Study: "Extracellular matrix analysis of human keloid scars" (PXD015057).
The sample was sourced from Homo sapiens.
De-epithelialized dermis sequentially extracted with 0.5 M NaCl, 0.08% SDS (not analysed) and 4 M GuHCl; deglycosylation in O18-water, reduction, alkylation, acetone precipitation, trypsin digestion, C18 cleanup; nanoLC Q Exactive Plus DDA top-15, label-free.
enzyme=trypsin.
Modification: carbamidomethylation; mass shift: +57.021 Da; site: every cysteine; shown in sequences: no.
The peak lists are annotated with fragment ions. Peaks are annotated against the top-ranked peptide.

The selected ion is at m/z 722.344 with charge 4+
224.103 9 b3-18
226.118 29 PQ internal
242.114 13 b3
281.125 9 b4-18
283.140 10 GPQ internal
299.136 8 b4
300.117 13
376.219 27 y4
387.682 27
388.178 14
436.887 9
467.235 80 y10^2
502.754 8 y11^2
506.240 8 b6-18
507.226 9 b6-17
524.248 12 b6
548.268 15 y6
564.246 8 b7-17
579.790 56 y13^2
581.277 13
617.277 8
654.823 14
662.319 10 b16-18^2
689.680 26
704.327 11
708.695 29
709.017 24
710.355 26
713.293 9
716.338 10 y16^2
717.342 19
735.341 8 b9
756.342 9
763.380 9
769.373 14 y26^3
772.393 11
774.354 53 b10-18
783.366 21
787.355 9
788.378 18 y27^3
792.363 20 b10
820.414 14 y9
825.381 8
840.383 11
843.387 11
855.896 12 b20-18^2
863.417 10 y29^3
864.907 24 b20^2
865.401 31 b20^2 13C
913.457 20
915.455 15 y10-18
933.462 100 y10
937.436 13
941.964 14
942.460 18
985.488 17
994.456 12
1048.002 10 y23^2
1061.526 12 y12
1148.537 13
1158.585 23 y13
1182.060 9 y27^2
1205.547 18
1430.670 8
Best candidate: GPSGPQGPGGPP(+15.99)GPKGNSGEPGAP(+15.99)GSKGDTGAK, 35%